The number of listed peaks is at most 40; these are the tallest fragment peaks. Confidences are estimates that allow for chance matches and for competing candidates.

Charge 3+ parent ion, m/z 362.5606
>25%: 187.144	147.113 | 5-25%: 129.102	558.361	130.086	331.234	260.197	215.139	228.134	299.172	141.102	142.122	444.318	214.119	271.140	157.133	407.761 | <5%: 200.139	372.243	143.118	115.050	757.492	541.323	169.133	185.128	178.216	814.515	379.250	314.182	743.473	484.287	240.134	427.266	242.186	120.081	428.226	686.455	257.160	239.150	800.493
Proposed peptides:
1. TIAK[+114.0429]NLALK: 99%
Modified residues: a diglycine remnant of ubiquitin on K4
Elemental formula: C48H88N14O14
Calculated monoisotopic mass: 1084.6604 Da
Mass error: -0.4 ppm
Share of listed intensity explained: 77%
Bonds covered: 7 of 8
From protein: E3 ubiquitin-protein ligase RNF213 (RNF213, Q63HN8)
Location: 2741-2749
Taxon: Homo sapiens
Neutral mass: 1084.660 Da
Residues whose order the peaks leave open: T1-I2
Matched peaks: y1-H2O 129.102, y1-NH3 130.086, y1 147.113, internal IA-CO 157.133, internal IA 185.128, a2 187.144, internal NL-CO 200.139, b2 215.139, internal NL 228.134, y2-H2O 242.186, y2 260.197, internal NLA 299.172, internal AK[+114.0429] 314.182, y3 331.234, internal IAK[+114.0429] 427.266, internal AK[+114.0429]N 428.226, y4 444.318, y5 558.361, y6 800.493

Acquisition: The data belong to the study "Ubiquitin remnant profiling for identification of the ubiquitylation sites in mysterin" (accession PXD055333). Source species: Homo sapiens. Recorded for this sample: strain: HEK293T; material: cells; genotype: mysterin RING finger mutant (H4014N) overexpression; extract: K-ε-GG ubiquitin remnant peptide enrichment. Digest: trypsin. How were the spectra acquired? On Orbitrap Fusion Lumos, using HCD.